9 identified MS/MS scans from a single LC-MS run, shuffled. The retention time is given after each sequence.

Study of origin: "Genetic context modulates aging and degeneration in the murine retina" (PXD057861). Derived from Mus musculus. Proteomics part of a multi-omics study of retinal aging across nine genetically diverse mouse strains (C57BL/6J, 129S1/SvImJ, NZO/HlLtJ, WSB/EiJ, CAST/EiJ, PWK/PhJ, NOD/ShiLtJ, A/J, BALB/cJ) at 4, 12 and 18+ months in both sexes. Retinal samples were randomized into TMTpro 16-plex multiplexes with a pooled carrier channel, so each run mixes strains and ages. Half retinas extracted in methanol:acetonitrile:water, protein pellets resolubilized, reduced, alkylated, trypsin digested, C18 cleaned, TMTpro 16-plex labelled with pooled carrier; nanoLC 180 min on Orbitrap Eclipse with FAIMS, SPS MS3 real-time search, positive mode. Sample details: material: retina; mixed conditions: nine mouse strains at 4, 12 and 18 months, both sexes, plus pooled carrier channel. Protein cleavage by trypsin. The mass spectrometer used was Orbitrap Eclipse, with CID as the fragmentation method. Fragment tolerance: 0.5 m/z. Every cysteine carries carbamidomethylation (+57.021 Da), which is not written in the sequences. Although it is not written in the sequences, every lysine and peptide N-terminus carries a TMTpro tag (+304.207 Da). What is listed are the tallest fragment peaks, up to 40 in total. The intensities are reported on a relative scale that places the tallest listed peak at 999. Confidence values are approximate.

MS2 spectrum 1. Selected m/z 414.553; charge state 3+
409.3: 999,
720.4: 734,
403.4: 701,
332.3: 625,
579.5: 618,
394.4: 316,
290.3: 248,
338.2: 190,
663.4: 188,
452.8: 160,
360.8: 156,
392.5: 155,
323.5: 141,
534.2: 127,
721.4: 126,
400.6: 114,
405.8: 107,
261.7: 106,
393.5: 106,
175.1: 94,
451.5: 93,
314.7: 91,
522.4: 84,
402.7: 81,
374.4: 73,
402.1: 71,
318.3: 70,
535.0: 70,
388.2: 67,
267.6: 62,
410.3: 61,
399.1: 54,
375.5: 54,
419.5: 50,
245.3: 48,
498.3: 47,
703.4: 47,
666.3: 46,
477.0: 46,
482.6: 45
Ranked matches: {"NDEGIAYR": "very high"}
Assignments:
y3 409.3
b4 720.4
y7-H2O++ 403.4
b3++ 332.3
y5 579.5
y5++ 290.3
y2 338.2
b3 663.4
b6++ 452.8
b4++ 360.8
b2 or b7++ 534.2
b4 M+1 721.4
y4++ 261.7
y1 175.1
y4 522.4
y3 M+1 410.3
b1 419.5
b4-NH3 703.4
RT: 40.4 min

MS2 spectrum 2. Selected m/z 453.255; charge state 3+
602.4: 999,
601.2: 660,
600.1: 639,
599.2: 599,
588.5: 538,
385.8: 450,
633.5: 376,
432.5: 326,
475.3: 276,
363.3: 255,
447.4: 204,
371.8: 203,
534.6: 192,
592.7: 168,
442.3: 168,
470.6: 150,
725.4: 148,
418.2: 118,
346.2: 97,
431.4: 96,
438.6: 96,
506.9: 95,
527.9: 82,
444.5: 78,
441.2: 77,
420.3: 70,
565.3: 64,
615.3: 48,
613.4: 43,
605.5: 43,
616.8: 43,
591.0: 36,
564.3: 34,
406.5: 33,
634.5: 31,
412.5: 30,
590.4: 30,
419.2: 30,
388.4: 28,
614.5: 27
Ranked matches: {"TQVHLEGNR": "very high"}
Assignments:
y5 588.5
b4++ 385.8
b3 633.5
y4 475.3
y6++ 363.3
precursor-H2O+++ 447.4
b8++ 592.7
b5++ 442.3
y6 725.4
y3 346.2
b6++ 506.9
a3 605.5
b1 406.5
b3 M+1 634.5
RT: 30.6 min

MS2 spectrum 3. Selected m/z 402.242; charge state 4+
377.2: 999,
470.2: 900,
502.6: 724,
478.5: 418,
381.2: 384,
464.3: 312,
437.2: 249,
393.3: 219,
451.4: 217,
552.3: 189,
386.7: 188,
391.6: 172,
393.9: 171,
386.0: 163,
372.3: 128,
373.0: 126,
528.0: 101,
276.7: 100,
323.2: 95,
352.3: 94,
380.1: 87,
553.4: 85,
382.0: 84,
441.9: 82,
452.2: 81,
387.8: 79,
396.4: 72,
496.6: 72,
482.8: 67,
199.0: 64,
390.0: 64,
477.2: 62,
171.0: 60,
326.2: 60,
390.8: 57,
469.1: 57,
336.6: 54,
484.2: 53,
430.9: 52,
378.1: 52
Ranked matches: {"TPVSEHVTK": "high"}
Assignments:
y6++ 502.6
b6++ 478.5
y1 451.4
y2 or y7++ 552.3
b7++ 528.0
y2++ 276.7
y1 M+1 452.2
y3++ 326.2
RT: 29.3 min

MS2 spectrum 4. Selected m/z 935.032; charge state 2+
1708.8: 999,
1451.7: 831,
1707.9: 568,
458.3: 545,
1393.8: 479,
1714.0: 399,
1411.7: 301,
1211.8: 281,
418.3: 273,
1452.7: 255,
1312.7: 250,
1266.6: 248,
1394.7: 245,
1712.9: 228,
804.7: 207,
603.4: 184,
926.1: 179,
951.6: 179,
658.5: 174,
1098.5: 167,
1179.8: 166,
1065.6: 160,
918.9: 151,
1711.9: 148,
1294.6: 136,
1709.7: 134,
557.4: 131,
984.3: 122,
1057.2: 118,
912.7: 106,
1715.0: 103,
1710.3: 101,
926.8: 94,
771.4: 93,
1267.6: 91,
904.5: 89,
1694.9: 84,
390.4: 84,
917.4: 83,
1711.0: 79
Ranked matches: {"IGQSNFFLTVPVSR": "very high"}
Assignments:
y13 1451.7
y4 458.3
b10-H2O 1393.8
b10 1411.7
b8 1211.8
b1 418.3
y13 M+1 1452.7
b9 1312.7
y11 1266.6
b3 603.4
precursor-H2O++ 926.1
b6 951.6
y6 658.5
b7 1098.5
y10 1179.8
y9 1065.6
b9-H2O 1294.6
y5 557.4
y7 771.4
y11 M+1 1267.6
b13 1694.9
a1 390.4
RT: 108.9 min

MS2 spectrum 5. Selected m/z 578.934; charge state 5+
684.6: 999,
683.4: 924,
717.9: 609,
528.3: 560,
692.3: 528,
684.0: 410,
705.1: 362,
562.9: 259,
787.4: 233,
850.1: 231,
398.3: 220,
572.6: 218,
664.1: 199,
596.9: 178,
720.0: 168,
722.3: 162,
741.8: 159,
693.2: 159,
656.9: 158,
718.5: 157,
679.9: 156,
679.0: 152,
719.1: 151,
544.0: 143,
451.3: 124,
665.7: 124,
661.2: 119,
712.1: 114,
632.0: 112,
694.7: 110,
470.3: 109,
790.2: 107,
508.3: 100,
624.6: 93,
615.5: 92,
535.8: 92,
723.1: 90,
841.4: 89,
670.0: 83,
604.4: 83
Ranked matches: {"DKYEPAAVSEHGDKK": "very high"}
Assignments:
b7-H2O++ 683.4
y4++ 528.3
b7++ 692.3
y7++ 705.1
b10++ 850.1
b6++ 656.9
y1 451.3
y9++ 790.2
b3++ 508.3
RT: 45.6 min

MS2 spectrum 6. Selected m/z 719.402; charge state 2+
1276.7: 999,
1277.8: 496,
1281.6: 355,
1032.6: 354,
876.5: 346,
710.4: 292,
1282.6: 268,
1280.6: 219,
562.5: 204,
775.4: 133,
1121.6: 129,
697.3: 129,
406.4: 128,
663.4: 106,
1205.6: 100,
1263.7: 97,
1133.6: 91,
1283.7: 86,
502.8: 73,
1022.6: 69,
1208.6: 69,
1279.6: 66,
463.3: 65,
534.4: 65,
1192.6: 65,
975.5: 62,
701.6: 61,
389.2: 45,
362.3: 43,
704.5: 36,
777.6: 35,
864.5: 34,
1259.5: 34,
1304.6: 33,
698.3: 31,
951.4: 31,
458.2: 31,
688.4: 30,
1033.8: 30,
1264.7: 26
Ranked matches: {"TGVTGGSSAVAAR": "very high"}
Assignments:
y12 1032.6
y10 876.5
precursor-H2O++ 710.4
b3 562.5
y9 775.4
b10 1121.6
b1 406.4
b4 663.4
b12 1263.7
b9 1022.6
b2 463.3
a3 534.4
b11 1192.6
y11 975.5
b6 777.6
b7 864.5
b8 951.4
y12 M+1 1033.8
b12 M+1 1264.7
RT: 36.1 min

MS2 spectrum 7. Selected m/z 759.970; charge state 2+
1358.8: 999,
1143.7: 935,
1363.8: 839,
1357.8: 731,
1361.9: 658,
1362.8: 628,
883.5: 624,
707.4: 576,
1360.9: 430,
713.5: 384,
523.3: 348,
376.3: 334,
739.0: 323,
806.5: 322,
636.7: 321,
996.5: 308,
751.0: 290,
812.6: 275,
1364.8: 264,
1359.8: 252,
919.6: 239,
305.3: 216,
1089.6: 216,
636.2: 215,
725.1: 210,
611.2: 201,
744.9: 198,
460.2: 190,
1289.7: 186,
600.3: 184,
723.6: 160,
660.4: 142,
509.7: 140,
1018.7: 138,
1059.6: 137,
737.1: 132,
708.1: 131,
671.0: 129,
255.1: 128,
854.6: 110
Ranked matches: {"AFLAVLVASAPR": "very high"}
Assignments:
y11 1143.7
y9 883.5
b4 707.4
y7 713.5
b2 523.3
b1 376.3
b5 806.5
y10 996.5
precursor-H2O++ 751.0
y8 812.6
b6 919.6
b8 1089.6
b3 636.2
y6 600.3
b7 1018.7
y2-NH3 255.1
RT: 123.5 min

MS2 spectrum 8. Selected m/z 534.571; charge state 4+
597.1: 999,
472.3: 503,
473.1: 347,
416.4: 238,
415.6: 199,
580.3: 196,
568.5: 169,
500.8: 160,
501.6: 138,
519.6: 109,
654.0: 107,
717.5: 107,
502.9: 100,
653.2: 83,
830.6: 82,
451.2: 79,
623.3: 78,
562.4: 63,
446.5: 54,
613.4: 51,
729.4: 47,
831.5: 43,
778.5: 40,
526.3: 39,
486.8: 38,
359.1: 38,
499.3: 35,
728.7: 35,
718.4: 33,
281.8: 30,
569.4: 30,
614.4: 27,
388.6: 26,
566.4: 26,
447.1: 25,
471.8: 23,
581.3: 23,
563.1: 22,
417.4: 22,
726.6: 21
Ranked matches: {"DLAILLGMLDPVEK": "very high"}
Assignments:
y8++ 597.1
b6++ 472.3
y2 580.3
y7++ 568.5
b7++ 500.8
b4 717.5
y6++ 502.9
y9++ 653.2
b5 830.6
y1 451.2
y2-H2O 562.4
b5 M+1 831.5
b12++ 778.5
b4 M+1 718.4
b8++ 566.4
y2 M+1 581.3
RT: 152.6 min

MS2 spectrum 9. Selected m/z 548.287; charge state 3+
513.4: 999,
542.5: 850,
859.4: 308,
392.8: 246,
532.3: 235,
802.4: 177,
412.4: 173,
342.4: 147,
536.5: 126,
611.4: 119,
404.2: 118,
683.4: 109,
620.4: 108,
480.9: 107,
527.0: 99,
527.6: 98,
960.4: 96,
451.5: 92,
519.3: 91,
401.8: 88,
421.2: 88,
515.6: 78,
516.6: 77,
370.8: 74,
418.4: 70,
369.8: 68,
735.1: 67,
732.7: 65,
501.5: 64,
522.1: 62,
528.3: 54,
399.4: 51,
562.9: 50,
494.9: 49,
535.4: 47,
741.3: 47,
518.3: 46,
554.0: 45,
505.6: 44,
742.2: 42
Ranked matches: {"LQHTGPADDGATR": "very high"}
Assignments:
precursor-H2O+++ 542.5
y9 859.4
b4++ or y8-H2O++ 392.8
y8 802.4
b3++ 342.4
b9-H2O++ 611.4
y4 404.2
b3 683.4
b9++ 620.4
y10++ 480.9
y10 960.4
y5 519.3
y8++ 401.8
b5++ or y9-H2O++ 421.2
b1 418.4
b12++ 735.1
b8++ 562.9
a2 518.3
b8-H2O++ 554.0
b7++ 505.6
RT: 29.9 min